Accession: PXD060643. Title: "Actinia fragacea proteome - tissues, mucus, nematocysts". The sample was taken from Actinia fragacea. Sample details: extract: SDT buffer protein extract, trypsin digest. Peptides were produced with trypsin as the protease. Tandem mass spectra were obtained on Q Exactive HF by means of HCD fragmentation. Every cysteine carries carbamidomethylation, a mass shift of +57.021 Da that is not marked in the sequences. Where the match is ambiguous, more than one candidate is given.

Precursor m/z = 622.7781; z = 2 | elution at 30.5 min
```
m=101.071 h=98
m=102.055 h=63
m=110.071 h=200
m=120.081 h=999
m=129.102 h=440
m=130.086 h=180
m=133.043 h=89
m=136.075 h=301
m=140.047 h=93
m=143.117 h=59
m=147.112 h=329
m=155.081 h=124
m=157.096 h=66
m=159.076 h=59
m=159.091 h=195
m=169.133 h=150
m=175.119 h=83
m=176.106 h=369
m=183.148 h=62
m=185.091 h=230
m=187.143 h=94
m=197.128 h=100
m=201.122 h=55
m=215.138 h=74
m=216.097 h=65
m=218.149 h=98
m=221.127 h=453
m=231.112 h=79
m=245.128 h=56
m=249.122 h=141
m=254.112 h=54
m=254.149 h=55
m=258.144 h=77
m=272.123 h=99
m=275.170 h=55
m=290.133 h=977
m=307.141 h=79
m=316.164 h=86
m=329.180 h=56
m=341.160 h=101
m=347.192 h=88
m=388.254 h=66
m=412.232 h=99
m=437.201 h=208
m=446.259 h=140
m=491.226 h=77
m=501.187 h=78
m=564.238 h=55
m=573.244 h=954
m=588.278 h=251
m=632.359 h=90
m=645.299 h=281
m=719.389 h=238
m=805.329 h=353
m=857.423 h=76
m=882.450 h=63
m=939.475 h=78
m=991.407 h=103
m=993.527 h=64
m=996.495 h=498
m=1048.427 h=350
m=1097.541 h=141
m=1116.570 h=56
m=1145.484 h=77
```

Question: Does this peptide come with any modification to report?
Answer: No modification to report.

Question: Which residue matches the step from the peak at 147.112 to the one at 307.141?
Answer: The residue mass of cysteine (C) with carbamidomethylation is 160.031, which matches the gap of 160.029.

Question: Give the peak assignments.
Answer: 129.10 = y1-H2O | 130.09 = y1-NH3 | 133.04 = immonium C(cam) | 147.11 = y1 | 159.09 = immonium W | 169.13 = a2 | 197.13 = b2 | 254.15 = b3 | 307.14 = y2 | 341.16 = internal PGW | 491.23 = y4 | 501.19 = internal PGWC | 564.24 = y10-H2O^2 | 573.24 = y10^2 | 588.28 = y5 | 645.30 = y6 | 805.33 = y7 | 991.41 = y8 | 1048.43 = y9 | 1145.48 = y10

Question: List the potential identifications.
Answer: VPGWCGPPSCK, confident